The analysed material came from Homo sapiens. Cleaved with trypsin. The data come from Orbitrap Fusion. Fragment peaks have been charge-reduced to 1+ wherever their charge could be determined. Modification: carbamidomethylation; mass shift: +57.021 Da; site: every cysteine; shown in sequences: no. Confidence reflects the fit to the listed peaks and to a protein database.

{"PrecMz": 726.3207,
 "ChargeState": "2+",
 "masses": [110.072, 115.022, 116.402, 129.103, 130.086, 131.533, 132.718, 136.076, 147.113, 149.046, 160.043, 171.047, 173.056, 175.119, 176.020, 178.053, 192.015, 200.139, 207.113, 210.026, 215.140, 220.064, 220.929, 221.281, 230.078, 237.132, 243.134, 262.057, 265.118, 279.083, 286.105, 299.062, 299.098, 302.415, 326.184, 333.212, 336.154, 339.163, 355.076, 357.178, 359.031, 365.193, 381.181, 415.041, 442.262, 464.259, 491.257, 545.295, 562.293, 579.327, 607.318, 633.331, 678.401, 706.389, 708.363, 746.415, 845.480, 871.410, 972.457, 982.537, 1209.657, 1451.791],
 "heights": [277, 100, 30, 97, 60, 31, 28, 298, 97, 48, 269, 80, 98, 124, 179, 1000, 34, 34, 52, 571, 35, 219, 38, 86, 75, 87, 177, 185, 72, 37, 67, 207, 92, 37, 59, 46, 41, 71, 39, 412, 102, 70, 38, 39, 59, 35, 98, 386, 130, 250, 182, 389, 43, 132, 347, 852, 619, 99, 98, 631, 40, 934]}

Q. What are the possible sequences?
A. DGGSYTYYPDSVK (confidence 99%)

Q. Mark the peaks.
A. y1 at 147.11, y3 at 333.21, y5 at 545.30, y6 at 708.36, y7 at 871.41, y8 at 972.46, b2 at 173.06, b3 at 230.08, y1-H2O at 129.10, y1-NH3 at 130.09, b4-H2O at 299.10, imm. Y at 136.08

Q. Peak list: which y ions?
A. y1, y3, y5, y6, y7 and y8.

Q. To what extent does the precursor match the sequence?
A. Compared with the calculated m/z (726.3199), the error amounts to +1.1 ppm.

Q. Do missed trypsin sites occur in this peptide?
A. None present.